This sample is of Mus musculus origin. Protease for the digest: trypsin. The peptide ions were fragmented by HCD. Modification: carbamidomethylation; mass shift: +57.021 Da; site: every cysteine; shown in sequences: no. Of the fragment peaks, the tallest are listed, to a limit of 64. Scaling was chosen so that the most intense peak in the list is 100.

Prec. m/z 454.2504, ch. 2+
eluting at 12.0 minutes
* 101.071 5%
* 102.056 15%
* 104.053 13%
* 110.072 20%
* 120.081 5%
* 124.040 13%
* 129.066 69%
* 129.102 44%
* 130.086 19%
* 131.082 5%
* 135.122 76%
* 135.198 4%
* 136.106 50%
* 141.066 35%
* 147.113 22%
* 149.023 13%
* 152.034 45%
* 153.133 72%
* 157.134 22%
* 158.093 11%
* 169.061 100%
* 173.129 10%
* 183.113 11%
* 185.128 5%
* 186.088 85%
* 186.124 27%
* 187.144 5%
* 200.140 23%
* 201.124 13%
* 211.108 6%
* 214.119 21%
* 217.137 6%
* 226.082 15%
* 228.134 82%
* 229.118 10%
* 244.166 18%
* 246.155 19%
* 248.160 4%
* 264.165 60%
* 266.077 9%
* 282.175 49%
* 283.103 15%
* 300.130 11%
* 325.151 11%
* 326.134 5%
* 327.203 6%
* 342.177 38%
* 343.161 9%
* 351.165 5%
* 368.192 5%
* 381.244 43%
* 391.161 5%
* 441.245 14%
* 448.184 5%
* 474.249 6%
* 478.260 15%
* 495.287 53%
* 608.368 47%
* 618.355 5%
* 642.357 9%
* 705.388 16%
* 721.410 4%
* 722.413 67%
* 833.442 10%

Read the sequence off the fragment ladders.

The uncharged mass of the precursor at m/z 454.2504 (2+) is 906.486 Da.

y series (read from the C-terminus; start 19.018, water plus a proton):
y1 153.133: +134.115 = K(+6.02)
y2 282.175: +129.042 = E
y3 381.244: +99.069 = V
y4 495.287: +114.043 = N
y5 608.368: +113.081 = L/I
y6 722.413: +114.045 = N
Going from the last y ion to the whole peptide (MH+): 185.08 = tentatively A + N, or G + Q, order unknown

The b series is read from the N-terminus and starts from a proton (1.007):
b2 186.088: +185.081 = tentatively A + N, or G + Q, order unknown
b3 300.130: +114.042 = N

What the steps support is (185.081 Da)NLNVEK[Label:13C(6)]; they leave the rest open. L is written for L/I.

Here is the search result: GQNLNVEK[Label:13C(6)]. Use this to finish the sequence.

GQ weighs 185.080, for the gap of 185.081.
Total: 906.487 Da calculated, 906.486 Da from the precursor.

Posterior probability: 99%
Explained peaks:
  101.071 immonium Q
  102.056 immonium E
  135.122 y1-H2O
  136.106 y1-NH3
  153.133 y1
  158.093 a2
  169.061 b2-NH3
  186.088 b2
  186.124 int. NV-CO
  200.140 int. NL-CO
  201.124 int. VE-CO
  211.108 int. VE-H2O
  214.119 int. NV
  228.134 int. NL
  229.118 int. VE
  264.165 y2-H2O
  282.175 y2
  283.103 b3-NH3
  300.130 b3
  325.151 int. NVE-H2O
  327.203 int. LNV
  342.177 int. NLN
  343.161 int. NVE
  381.244 y3
  441.245 int. NLNV
  478.260 y4-NH3
  495.287 y4
  608.368 y5
  705.388 y6-NH3
  722.413 y6
  833.442 y7-NH3